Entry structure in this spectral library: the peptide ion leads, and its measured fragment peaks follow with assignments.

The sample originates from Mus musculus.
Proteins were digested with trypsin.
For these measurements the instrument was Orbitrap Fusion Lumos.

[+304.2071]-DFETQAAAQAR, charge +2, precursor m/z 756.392
<pre>
1452.37/4
1382.64/6
1367.69/13
1351.64/88
1350.64/26
1337.63/11
1333.62/8
1313.64/4
1311.64/4
1282.61/8
1279.60/6
1266.64/5
1264.60/4
1207.56/9
1190.54/7
1138.57/12 b_8
1092.54/100 y_10
1067.53/8 b_7
1048.50/4
996.49/16 b_6
945.47/8 y_9
925.46/11 b_5
907.45/3 b_5-H2O
897.46/3 a_5
816.43/34 y_8
797.40/11 b_4
791.34/4
779.39/6 b_4-H2O
738.45/13
728.36/3
715.38/11 y_7
696.35/23 b_3
657.28/7
587.32/7 y_6
570.30/4 y_6-NH3
567.31/12 b_2
539.31/5 a_2
534.27/3
516.29/11 y_5
498.75/13
463.23/7
454.23/7
451.32/6
445.25/8 y_4
428.22/4 y_4-NH3
420.24/26 b_1
418.30/5
390.20/8
377.19/3
357.19/6 y_3-NH3
348.68/4
342.17/4 internal-QAAA
340.16/5
323.22/4
305.21/16 tag ion
277.12/5 internal-FE
271.14/10 internal-QAA
246.16/11 y_2
232.18/7
230.40/3
230.17/16
229.13/9 y_2-NH3
222.24/3
212.10/3
200.54/3
200.10/8 internal-QA
179.17/4
175.12/38 y_1
173.15/3
170.22/2
158.09/7 y_1-NH3
154.83/2
143.08/3 internal-AA
136.95/2
136.10/2
122.68/2
122.03/2
120.08/3 imm. F
117.42/2
117.38/2
116.07/3
115.40/2
115.09/4 internal-AA-CO
112.09/4 imm. R-NH3
110.07/2
</pre>
ID confidence: near certain

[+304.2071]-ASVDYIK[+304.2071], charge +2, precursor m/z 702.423
<pre>
1385.82/4
1271.70/2
1248.58/2
1242.73/1
1242.70/61
1224.69/4
1216.68/2
1213.68/2
1174.67/8
1171.67/9
1156.65/2
1153.65/2
1099.63/12
1087.59/2
1085.56/2
1081.58/2
1028.59/20 y_6
1016.55/2
1010.54/2
971.54/5
970.55/2
953.53/45 b_6
952.53/1
941.56/9 y_5
938.50/2
935.51/1 b_6-H2O
925.53/7 a_6
867.46/3
857.52/2
842.49/27 y_4
840.44/60 b_5
839.44/1
825.47/1 y_4-NH3
822.43/1 b_5-H2O
812.45/12 a_5
792.39/1
764.40/1
744.44/2
727.47/55 y_3
684.37/3
681.36/2
677.38/100 b_4
676.38/2
670.89/3
643.39/2
621.43/1
605.39/2
579.38/3
566.33/2
564.40/29 y_2
562.35/22 b_3
550.39/1
544.34/5 b_3-H2O
534.36/10 a_3
532.34/1
516.35/1
465.20/3 internal-SVDY
463.28/33 b_2
451.32/83 y_1
450.32/3
445.27/4 b_2-H2O
437.20/1
435.29/4 a_2
418.30/1
403.27/1
392.25/1
388.29/7
378.17/1 internal-VDY
376.25/43 b_1
375.25/1
348.26/16 a_1
330.09/1
323.22/1
305.21/25 tag ion
304.23/1
302.13/4 internal-SVD
292.18/3
290.18/2
251.20/1
251.10/1
248.19/2
233.18/23
232.18/12
230.17/20
222.16/1
219.15/1
179.17/5
178.17/2
176.16/4
175.12/3
136.08/2 imm. Y
110.07/2
</pre>
ID confidence: near certain

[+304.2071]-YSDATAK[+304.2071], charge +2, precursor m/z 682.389
<pre>
1345.77/8
1206.64/71
1203.63/100
1202.63/34
1189.64/12
1186.62/8
1134.60/29
1131.60/13
1059.56/16
979.49/7
931.46/9
913.46/25 b_6
896.50/39 y_6
869.42/7
842.42/52 b_5
824.41/9 b_5-H2O
809.47/17 y_5
797.41/6
779.37/7
768.39/7
741.37/43 b_4
736.36/7
721.34/7
694.44/56 y_4
690.92/6
672.05/14
670.34/96 b_3
667.39/7
664.38/50
634.32/9
627.81/8
623.40/33 y_3
594.34/19
573.32/8
555.31/11 b_2
522.36/47 y_2
491.34/24
475.24/6
473.29/11
468.28/60 b_1
451.32/74 y_1
440.28/30 a_1
404.28/8
388.29/18
382.35/6
376.25/7
362.24/9
362.20/14
360.22/24
348.22/8
345.08/6
344.34/6
336.22/16
334.21/6
323.22/13
321.21/38
319.19/6
305.21/61 tag ion
290.18/6
290.16/6
270.39/6
260.16/11
248.19/9
244.62/6
244.60/6
233.18/30
232.18/10
230.17/83
226.57/6
204.65/6
197.64/5
178.17/9
175.12/16
170.21/5
163.82/5
157.11/5
153.09/4
140.05/5
139.09/5
136.08/5 imm. Y
123.94/5
122.71/5
117.20/4
116.18/4
114.54/4
110.28/4
110.07/7
110.04/3
</pre>
ID confidence: near certain

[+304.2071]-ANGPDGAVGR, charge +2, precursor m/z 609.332
<pre>
1199.64/2
1153.67/8
1085.51/2
1060.53/35
1057.52/47
1056.64/1
1056.52/23
1039.49/6
992.54/1
988.49/8
986.51/4
985.48/2
970.47/2
956.50/8
930.52/100
913.44/3
907.43/1
901.41/1
887.45/13 b_7
859.46/3 a_7
842.41/7 y_9
828.47/1
825.38/5 y_9-NH3
816.42/10 b_6
808.36/1
802.45/8
799.39/4 b_6-NH3
797.37/1
785.43/3
769.38/3
759.39/20 b_5
758.43/1
742.37/2 b_5-NH3
741.38/2 b_5-H2O
728.37/7 y_8
711.35/2 y_8-NH3
703.37/2
683.33/1
671.35/3 y_7
654.32/1 y_7-NH3
605.27/2
600.87/1
591.32/1
580.31/8
579.38/1
557.27/3 y_6-NH3
548.25/1
547.31/7 b_3
545.31/26
543.31/1
534.83/1
529.23/1
514.27/2
497.23/2 internal-PDGAVG
490.29/7 b_2
478.25/2
465.26/31
462.30/1 a_2
459.31/1
459.27/92 y_5
456.76/3
451.32/2
442.24/1 y_5-NH3
441.25/1
440.21/1 internal-PDGAV
436.24/4
429.24/1
417.21/1
399.71/2
393.28/1
388.29/1
376.68/1
376.25/11 b_1
372.17/1
348.26/4 a_1
347.22/2
331.21/2 y_3
322.24/2
321.21/2
314.18/4 y_3-NH3
305.21/7 tag ion
300.18/3
289.15/2
270.11/2 internal-GPD
251.20/1
248.19/1
233.18/4
232.18/2
232.14/4 y_2
230.17/9
228.15/1
215.11/6 y_2-NH3
175.12/14 y_1
173.15/1
158.09/4 y_1-NH3
154.09/1
112.09/2 imm. R-NH3
</pre>
ID confidence: near certain

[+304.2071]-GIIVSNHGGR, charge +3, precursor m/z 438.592
<pre>
1159.72/2
1009.55/2
952.53/2 y_9
888.55/2 b_6
839.45/9 y_8
822.42/3 y_8-NH3
774.50/3 b_5
756.49/2 b_5-H2O
726.36/26 y_7
709.34/8 y_7-NH3
708.35/3 y_7-H2O
691.33/1
687.47/8 b_4
666.33/1
659.48/1 a_4
627.30/54 y_6
610.27/17 y_6-NH3
609.28/3 y_6-H2O
592.26/3
588.40/56 b_3
587.40/1
567.26/2
560.41/8 a_3
550.35/3
550.24/1
540.26/16 y_5
523.24/7 y_5-NH3
506.21/12
505.23/1
489.33/1
488.20/4
475.32/100 b_2
474.32/3
470.21/2
453.18/2
451.32/3
447.32/27 a_2
446.32/1
434.26/2
426.22/29 y_4
409.19/4 y_4-NH3
396.16/2 internal-SNHG
391.18/1
379.14/2
376.25/2
366.19/3
362.24/43 b_1
361.23/2
349.13/1
339.14/4 internal-SNH
334.24/1 a_1
321.13/3 internal-SNH-H2O
305.21/4 tag ion
289.16/26 y_3
272.14/2 y_3-NH3
269.14/2
252.11/4 internal-NH
235.08/2
233.18/1
232.14/3 y_2
230.61/2
230.17/3
224.11/1 internal-NH-CO
218.06/1
195.09/4 internal-HG
190.06/1
185.16/1
185.07/9
175.12/8 y_1
158.09/4 y_1-NH3
112.09/1 imm. R-NH3
110.07/18 imm. H
</pre>
ID confidence: near certain

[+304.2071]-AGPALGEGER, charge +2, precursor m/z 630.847
<pre>
1242.68/6
1218.66/2
1129.55/7
1127.54/1
1103.71/1
1100.55/100
1099.55/35
1086.55/14
1082.53/9
1070.53/2
1060.45/1
1058.57/2
1044.53/2
1031.52/18
1028.51/5
1013.50/4
1011.49/1
974.36/4
958.53/1
956.48/10
948.47/2
930.46/2
926.44/2
917.34/4
900.51/13 b_7
889.35/3
885.44/28 y_9
872.52/4 a_7
868.42/6 y_9-NH3
867.43/1 y_9-H2O
850.40/1
828.42/12 y_8
825.41/1
811.40/2 y_8-NH3
803.50/7
780.28/2
771.47/9 b_6
745.39/1
731.37/2 y_7
714.45/15 b_5
706.44/2
686.45/5 a_5
660.33/5 y_6
654.31/1
643.31/3 y_6-NH3
635.40/6
617.39/1
601.36/23 b_4
598.87/2
573.37/5 a_4
559.33/2
554.31/1
548.37/15
547.25/9 y_5
530.33/1 b_3
530.22/7 y_5-NH3
525.27/2 internal-PALGEG
512.21/3
490.23/3 y_4
487.18/1
473.20/2 y_4-NH3
468.25/1 internal-PALGE
451.32/8
433.27/15 b_2
388.29/3
386.24/2
376.25/24 b_1
373.14/2 internal-GEGE
361.18/38 y_3
357.73/1
348.26/7 a_1
344.16/9 y_3-NH3
339.20/1 internal-GPAL
326.15/5
323.23/1
311.21/2
305.21/10 tag ion
301.18/2
297.16/1
287.13/2 y_2-NH3
274.69/2
269.12/2
256.13/2
248.19/2
244.09/2 internal-GEG
232.18/3
230.17/13
226.12/5 internal-GPA
187.07/6 internal-GE
175.13/1
175.12/33 y_1
173.15/1
169.10/3 internal-PA
158.09/5 y_1-NH3
157.11/1 y_1-H2O
141.10/2 internal-PA-CO
116.07/2
115.09/2
112.09/2 imm. R-NH3
110.07/7
</pre>
ID confidence: near certain